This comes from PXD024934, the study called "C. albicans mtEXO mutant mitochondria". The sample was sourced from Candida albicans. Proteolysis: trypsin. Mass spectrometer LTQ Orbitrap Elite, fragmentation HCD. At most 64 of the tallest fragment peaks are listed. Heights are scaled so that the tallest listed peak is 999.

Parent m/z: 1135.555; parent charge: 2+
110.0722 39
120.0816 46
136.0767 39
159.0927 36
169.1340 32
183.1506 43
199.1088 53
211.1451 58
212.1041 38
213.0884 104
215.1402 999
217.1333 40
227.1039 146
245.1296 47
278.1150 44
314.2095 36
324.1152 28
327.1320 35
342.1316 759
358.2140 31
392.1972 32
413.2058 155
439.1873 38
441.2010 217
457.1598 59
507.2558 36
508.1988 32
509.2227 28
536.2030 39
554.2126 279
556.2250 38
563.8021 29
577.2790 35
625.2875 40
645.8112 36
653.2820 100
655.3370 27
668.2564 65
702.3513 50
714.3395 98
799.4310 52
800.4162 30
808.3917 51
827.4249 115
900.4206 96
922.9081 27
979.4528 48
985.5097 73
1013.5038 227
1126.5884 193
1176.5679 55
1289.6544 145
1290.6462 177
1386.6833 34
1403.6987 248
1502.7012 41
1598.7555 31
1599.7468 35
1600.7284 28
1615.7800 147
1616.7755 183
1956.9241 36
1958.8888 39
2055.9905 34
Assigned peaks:
215.1402: y(2)
342.1316: internal-DPE
554.2126: internal-PDPED
1403.6987: b(11)
1013.5038: b(8)
441.2010: internal-PEDV
1126.5884: b(9)
1616.7755: b(13) iso1
1615.7800: b(13)
227.1039: internal-PE
1289.6544: b(10)
827.4249: b(7)
213.0884: internal-PD
653.2820: internal-PDPEDV
714.3395: internal-PFFGQH
985.5097: a(8)
457.1598: internal-DPED
211.1451: b(2)
199.1088: internal-PE-28
799.4310: a(7)
808.3917: b(13)^2
702.3513: b(11)^2
245.1296: internal-PF
120.0816: Imm-F
278.1150: internal-YN
183.1506: a(2)
217.1333: internal-PF-28
110.0722: Imm-H
136.0767: Imm-Y
212.1041: internal-NP
439.1873: internal-PDPE
314.2095: y(3)
159.0927: Imm-W
327.1320: internal-NPD
1599.7468: b(13)-17 iso1
577.2790: internal-WIYN
1386.6833: b(11)-17
2055.9905: b(17)
392.1972: internal-PFF
1598.7555: b(13)-17
358.2140: b(3)
563.8021: b(9)^2
655.3370: y(6)
Peptide call: IPFFGQHWIYNPDPEDVPV
Confidence in the match: 0.99
Chemical formula: C110H148N24O29
Theoretical neutral mass: 2269.0844 Da
Backbone bonds with an ion: 10 of 18
Organism: Candida albicans
Measured neutral mass: 2269.095 Da
Residues whose order the peaks leave open: I1-P2, F4-H7, P12-D13, P14-D16, P18-V19